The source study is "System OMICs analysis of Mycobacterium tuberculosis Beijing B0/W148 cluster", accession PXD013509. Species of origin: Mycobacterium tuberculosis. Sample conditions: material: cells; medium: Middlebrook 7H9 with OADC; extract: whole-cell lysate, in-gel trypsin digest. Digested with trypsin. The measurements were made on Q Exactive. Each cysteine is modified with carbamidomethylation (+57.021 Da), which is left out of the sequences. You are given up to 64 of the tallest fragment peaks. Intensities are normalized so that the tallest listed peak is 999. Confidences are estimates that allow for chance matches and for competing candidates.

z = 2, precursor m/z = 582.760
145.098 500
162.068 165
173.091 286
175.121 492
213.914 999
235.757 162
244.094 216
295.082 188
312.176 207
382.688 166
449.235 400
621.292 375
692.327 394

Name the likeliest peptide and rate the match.
TAGDQAGDHHR [0.99]

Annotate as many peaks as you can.
145.098 is a2; 173.091 is b2; 175.121 is y1; 244.094 is DQ internal; 312.176 is y2; 449.235 is y3; 621.292 is y5; 692.327 is y6

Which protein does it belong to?
Uncharacterized protein Rv2226 (Rv2226, P9WLH9), residues 402 to 412.

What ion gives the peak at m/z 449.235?
m/z 449.235: y3, the last 3 residues (HHR), charge 1+.

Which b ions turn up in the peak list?
b2.